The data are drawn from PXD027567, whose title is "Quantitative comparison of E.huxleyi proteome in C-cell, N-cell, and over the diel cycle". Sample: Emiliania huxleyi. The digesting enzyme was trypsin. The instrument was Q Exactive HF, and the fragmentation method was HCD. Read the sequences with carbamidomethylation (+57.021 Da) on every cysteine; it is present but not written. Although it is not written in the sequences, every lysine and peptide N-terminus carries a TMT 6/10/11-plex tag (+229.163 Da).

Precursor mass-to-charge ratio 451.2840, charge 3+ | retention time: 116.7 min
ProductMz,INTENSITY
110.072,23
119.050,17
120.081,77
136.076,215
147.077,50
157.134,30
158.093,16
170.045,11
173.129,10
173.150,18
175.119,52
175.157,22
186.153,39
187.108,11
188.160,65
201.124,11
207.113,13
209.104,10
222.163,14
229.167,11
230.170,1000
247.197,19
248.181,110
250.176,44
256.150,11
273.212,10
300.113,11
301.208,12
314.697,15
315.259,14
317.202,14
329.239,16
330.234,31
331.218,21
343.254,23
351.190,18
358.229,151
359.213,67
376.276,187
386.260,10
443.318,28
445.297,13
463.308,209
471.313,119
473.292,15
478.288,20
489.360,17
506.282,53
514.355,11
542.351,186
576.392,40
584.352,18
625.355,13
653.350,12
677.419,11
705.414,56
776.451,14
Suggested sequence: AQLYALSK
ID confidence: 0.99
Formula: C57[13C]8H108N12[15N]2O16 | Calculated mass: 1350.8277 Da | Mass error: +1.8 ppm | Bond coverage: 6 of 7 | Species: Emiliania huxleyi | Measured neutral mass: 1350.830 Da
Ion assignments:
cleaved tag 230.17
imm. Y 136.08
y2 463.31
y1 376.28
b3 542.35
b4 705.41
y3 576.39
b5 776.45
y2-H2O 445.30
b1 301.21
a4 677.42
a3 514.36
a1 273.21